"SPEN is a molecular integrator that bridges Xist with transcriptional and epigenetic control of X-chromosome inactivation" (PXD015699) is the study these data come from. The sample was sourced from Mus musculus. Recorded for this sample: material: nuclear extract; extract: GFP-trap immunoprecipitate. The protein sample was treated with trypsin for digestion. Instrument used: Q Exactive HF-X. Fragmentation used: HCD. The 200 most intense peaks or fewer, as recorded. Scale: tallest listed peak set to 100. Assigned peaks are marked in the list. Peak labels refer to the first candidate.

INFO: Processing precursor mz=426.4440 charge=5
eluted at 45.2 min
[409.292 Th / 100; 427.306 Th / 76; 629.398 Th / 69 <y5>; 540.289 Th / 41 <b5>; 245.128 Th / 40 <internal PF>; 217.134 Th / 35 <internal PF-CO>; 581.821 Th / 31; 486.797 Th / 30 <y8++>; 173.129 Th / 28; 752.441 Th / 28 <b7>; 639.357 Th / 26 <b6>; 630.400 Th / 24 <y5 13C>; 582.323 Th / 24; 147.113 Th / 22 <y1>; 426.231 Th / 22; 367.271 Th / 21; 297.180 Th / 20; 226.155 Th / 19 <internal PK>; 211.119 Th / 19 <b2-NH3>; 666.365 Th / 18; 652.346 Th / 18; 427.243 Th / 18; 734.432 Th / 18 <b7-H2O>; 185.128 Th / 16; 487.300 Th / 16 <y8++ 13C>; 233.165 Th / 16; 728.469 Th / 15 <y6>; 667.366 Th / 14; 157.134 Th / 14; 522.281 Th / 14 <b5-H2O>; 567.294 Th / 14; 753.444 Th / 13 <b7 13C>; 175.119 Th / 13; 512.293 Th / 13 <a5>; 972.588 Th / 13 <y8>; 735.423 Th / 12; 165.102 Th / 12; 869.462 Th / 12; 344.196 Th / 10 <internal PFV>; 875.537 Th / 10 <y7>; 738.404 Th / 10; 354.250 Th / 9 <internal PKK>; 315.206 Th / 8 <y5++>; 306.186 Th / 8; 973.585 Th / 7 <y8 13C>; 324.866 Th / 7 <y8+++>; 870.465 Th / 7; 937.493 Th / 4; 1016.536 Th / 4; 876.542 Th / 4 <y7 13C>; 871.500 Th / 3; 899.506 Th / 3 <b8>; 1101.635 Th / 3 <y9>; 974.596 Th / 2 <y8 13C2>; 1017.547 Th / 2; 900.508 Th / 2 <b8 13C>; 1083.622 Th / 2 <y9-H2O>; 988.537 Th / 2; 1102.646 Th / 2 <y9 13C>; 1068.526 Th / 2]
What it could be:
* ARPNTVIFQEPFVPKKEK, probability 0.99
Monoisotopic mass: 2127.1841 Da; Precursor error: -0.2 ppm; From protein: Targeting protein for Xklp2 (Tpx2, A2APB8); Location: 626-643; Organism: Mus musculus